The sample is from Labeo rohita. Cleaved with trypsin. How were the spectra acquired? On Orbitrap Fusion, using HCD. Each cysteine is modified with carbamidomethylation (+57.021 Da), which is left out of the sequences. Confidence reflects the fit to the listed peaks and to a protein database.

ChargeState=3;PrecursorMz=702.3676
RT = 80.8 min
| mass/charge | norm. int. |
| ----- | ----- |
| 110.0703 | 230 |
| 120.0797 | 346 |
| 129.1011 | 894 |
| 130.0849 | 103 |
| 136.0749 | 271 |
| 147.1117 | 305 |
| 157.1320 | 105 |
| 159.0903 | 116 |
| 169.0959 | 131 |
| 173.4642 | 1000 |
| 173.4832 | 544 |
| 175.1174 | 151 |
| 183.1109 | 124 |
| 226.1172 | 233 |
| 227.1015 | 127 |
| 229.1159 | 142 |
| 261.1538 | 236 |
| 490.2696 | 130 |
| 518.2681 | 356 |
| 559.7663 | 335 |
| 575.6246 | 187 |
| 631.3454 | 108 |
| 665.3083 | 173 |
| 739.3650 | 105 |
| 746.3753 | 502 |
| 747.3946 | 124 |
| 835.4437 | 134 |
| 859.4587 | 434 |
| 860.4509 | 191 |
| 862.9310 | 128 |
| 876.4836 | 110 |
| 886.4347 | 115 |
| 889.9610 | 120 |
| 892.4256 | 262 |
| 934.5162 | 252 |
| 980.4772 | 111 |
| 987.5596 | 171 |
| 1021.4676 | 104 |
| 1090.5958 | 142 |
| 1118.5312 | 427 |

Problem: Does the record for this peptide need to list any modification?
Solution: Yes, cyclisation to pyroglutamate on the N-terminus.

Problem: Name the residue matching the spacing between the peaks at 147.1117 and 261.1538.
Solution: gap=114.0421; residue=asparagine (N); residue mass=114.0429

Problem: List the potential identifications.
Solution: (pyro)-QGIVHLDLKPENIMCINK - near certain, 99%

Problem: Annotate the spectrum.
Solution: 110.0703: immonium H; 129.1011: y1-H2O; 130.0849: y1-NH3; 147.1117: y1; 261.1538: y2; 490.2696: a5; 518.2681: b5; 559.7663: y9++; 631.3454: b6; 665.3083: y5; 746.3753: b7; 859.4587: b8; 862.9310: y14++; 892.4256: y7; 987.5596: b9; 1021.4676: y8; 1118.5312: y9

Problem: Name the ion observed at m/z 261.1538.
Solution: That's y2 at m/z 261.1538, in other words the last 2 residues (NK), charge 1+.

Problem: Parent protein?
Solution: Myosin light chain kinase, smooth muscle (H4Q32_011874, A0ABQ8MKI5), residues 695 to 712; the same sequence is also encoded elsewhere (other genes: 1).

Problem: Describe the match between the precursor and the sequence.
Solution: That is an error of 0.0 ppm, since the calculated m/z is 702.3676.